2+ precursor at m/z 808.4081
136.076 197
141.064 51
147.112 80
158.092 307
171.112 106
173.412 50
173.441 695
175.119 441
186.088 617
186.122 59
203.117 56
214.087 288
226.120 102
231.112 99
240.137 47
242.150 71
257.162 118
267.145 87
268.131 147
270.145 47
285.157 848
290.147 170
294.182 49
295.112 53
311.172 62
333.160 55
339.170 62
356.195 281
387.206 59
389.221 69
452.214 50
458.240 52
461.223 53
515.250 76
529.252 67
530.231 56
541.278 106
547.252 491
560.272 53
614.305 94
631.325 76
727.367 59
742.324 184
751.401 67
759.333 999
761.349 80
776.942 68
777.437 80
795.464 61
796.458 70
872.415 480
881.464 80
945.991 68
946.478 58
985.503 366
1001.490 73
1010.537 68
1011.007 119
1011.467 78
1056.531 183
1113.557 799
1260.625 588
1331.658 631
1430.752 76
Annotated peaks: y1 175.119, y2 290.147, y4 547.252, y6 759.333, y7 872.415, y8 985.503, y9 1056.531, y10 1113.557, y11 1260.625, y12 1331.658, y13 1430.752, b2 186.088, b3 285.157, b4 356.195, b7 631.325, b3-H2O 267.145, b3-NH3 268.131, b4-NH3 339.170, b7-NH3 614.305, b8-NH3 727.367, a2 158.092, a3 257.162, int. AV 171.112, int. AVA 242.150, int. AVAF 389.221
Rank 1: NAVAFGALLPDQEDR
ID confidence: almost certain, 99%
Elemental formula: C70H110N20O24
Theoretical neutral mass: 1614.8002 Da
Precursor error: +0.9 ppm
Explained intensity: 69%
Backbone bonds with an ion: 11 of 14
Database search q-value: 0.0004
Protein match: Putative dipeptidase (pepD2, D5RFX7)
Position in protein: 409-423
Species: Fusobacterium nucleatum
Order not fixed by the main ion series: N1-A2, P10-D11, Q12-E13

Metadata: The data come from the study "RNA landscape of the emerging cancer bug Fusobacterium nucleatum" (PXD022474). This one is from Fusobacterium nucleatum subsp. nucleatum ATCC 23726. Experimental condition: strain: ATCC 23726. Proteins were digested with trypsin. Instrument: Orbitrap Fusion, HCD.